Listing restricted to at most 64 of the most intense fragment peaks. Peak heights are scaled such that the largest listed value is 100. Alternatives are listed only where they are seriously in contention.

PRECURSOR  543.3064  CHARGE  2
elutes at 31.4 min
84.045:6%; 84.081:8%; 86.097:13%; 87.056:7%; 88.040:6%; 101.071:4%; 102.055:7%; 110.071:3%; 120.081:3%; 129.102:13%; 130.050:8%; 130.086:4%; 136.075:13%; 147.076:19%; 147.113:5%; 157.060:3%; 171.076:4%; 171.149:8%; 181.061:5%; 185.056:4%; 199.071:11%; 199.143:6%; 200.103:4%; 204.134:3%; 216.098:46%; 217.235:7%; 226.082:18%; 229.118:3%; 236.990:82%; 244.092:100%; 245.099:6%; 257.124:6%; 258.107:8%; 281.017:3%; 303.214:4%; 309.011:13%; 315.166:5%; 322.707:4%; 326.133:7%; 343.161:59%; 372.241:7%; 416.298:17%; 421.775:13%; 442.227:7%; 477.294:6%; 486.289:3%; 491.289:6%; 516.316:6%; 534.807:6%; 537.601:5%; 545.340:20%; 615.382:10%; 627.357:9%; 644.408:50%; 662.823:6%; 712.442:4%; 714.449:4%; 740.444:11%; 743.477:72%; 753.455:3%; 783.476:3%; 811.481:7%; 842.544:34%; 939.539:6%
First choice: ANRTALLAQQ [0.90]
Mods: none
Formula: C45H80N16O15
Theoretical neutral mass: 1084.5989 Da
Precursor mass error: -0.6 ppm
Matched intensity: 13%
Bonds covered: 4 of 9
Protein match: Leucine-rich repeat flightless-interacting protein 2 (Lrrfip2, Q91WK0)
Labelled peaks: 147.08 = y1; 627.36 = b6; 740.44 = b7; 811.48 = b8; 939.54 = b9; 130.05 = y1-NH3; 257.12 = y2-H2O; 258.11 = y2-NH3; 442.23 = y4-NH3; 84.05 = imm(Q-NH3); 86.10 = imm(L/I); 87.06 = imm(N); 101.07 = imm(Q)
Likely also present: NEVVVELRK, charge 2, m/z 543.32; its peaks: 147.11 = y1; 244.09 = b2; 303.21 = y2; 343.16 = b3; 416.30 = y3; 545.34 = y4; 644.41 = y5; 743.48 = y6; 842.54 = y7

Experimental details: Sample source (organism): Mus musculus. Recorded for this sample: strain: NRAS-mutated mouse melanoma cells; material: cultured melanoma cells; medium: HAM F-12 with 10% fetal bovine serum; extract: anti-ARAF immunoprecipitation, on-bead tryptic digest. Peptides were generated by digestion with trypsin. The measurements used Q Exactive HF-X as the mass spectrometer and HCD for fragmentation.